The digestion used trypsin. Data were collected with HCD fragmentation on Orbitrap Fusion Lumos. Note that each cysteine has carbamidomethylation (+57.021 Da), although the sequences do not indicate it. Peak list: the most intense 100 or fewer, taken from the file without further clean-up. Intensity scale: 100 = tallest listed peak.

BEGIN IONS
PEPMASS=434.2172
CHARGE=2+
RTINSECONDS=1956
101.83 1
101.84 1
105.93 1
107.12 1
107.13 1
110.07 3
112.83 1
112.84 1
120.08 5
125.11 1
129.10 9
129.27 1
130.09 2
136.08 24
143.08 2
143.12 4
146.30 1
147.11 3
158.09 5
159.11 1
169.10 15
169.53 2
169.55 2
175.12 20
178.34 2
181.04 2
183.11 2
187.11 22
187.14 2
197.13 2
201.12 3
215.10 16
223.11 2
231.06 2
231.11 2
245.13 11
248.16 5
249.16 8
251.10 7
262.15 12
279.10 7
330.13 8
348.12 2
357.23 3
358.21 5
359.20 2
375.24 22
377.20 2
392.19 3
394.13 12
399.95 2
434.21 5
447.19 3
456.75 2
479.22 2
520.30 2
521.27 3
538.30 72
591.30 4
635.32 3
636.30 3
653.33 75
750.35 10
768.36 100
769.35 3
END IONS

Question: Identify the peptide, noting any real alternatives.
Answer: VDDYISR (confidence 99%)

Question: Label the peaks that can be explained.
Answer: 136.08: imm(Y); 158.09: y1-NH3; 175.12: y1; 183.11: internal-IS-H2O; 187.11: a2; 201.12: internal-IS; 215.10: b2; 245.13: y2-NH3; 251.10: internal-DY-CO; 262.15: y2; 279.10: internal-DY; 330.13: b3; 357.23: y3-H2O; 358.21: y3-NH3; 375.24: y3; 392.19: internal-DYI; 394.13: internal-DDY; 434.21: precursor^2+; 479.22: internal-DYIS; 520.30: y4-H2O; 538.30: y4; 635.32: y5-H2O; 636.30: y5-NH3; 653.33: y5; 750.35: y6-H2O; 768.36: y6

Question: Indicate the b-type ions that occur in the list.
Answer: b2 and b3.